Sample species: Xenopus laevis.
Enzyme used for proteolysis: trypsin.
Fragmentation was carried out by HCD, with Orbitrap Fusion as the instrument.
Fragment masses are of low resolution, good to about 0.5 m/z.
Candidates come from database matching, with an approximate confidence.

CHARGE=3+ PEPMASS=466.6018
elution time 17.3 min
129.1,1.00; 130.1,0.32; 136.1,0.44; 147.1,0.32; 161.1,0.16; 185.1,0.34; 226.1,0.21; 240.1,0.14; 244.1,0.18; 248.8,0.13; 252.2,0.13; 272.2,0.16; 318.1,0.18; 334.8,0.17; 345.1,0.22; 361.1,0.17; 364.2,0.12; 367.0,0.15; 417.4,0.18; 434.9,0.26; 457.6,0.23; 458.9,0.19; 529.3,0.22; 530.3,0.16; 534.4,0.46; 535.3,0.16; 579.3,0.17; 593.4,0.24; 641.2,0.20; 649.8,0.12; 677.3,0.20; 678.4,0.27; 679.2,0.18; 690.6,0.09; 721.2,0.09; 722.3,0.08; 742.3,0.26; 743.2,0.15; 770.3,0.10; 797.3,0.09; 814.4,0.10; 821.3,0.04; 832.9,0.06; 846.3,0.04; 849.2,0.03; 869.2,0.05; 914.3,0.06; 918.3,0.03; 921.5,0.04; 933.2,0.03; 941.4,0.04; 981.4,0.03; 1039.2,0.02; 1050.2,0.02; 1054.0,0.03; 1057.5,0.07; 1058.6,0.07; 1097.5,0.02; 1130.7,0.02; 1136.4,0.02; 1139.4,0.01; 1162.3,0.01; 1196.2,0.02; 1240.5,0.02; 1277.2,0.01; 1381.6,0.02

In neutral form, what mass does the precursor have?
1396.784 Da. Working: subtract the proton mass 1.00728 from the m/z, then multiply by 3.

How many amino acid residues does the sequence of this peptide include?
A total of 12 residues.

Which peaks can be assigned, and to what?
129.1  y1-H2O
147.1  y1
185.1  a2
244.1  y2-NH3
272.2  y7^3
318.1  y3
361.1  b6^2 or b9^3
417.4  y4
434.9  b7^2
529.3  y9^2
593.4  y10^2
649.8  y11^2
677.3  y6
721.2  b6
797.3  y7-NH3
814.4  y7
981.4  b8
1057.5  y9

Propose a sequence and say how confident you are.
VLKDQHFLVGNK (0.99)